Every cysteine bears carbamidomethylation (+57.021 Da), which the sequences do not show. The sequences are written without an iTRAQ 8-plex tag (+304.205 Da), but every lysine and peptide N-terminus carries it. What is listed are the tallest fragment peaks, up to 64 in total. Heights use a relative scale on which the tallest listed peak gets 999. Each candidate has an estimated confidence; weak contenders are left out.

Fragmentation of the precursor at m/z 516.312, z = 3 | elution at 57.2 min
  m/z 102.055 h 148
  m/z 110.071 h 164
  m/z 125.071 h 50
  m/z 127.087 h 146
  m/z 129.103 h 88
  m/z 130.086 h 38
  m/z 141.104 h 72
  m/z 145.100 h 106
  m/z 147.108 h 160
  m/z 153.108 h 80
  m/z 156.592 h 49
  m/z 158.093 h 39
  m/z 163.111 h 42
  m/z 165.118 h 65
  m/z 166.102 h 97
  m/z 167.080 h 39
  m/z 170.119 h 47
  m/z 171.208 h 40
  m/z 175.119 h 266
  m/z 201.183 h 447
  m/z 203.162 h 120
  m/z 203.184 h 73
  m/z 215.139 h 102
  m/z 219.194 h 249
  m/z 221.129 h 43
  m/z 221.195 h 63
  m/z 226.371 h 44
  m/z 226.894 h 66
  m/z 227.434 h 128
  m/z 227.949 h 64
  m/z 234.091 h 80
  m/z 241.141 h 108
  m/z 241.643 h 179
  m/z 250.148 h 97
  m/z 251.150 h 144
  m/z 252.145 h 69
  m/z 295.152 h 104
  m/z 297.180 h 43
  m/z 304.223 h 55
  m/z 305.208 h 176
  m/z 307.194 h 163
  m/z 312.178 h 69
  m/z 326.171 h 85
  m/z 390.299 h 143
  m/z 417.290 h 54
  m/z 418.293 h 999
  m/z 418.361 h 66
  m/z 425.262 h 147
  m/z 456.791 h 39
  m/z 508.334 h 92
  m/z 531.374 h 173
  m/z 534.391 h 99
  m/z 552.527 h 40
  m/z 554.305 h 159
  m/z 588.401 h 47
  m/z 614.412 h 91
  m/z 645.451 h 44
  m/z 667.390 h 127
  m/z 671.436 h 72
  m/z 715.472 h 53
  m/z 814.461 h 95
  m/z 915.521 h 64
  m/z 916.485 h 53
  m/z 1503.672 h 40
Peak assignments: 175.119 (y1), 312.178 (y2), 156.592 (y2^2), 425.262 (y3), 554.305 (y4), 667.390 (y5), 814.461 (y6), 915.521 (y7), 418.293 (b1), 531.374 (b2), 158.093 (y1-17), 295.152 (y2-17), 614.412 (b3-18), 715.472 (b4-18), 390.299 (a1), 102.055 (immonium E), 110.071 (immonium H)
Likeliest peptide: LITTFLELHR 0.99
Elemental formula: C65[13C]7H119N18[15N]O18; Calculated mass: 1545.9186 Da; Bonds covered: 9 of 9; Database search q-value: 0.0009

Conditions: The biological material was derived from Capra hircus. Sample conditions: strain: Anhui white goat; material: ovary; itraq mix: prepubertal and pubertal ovaries. For digestion, trypsin was used. Data acquired on Q Exactive HF.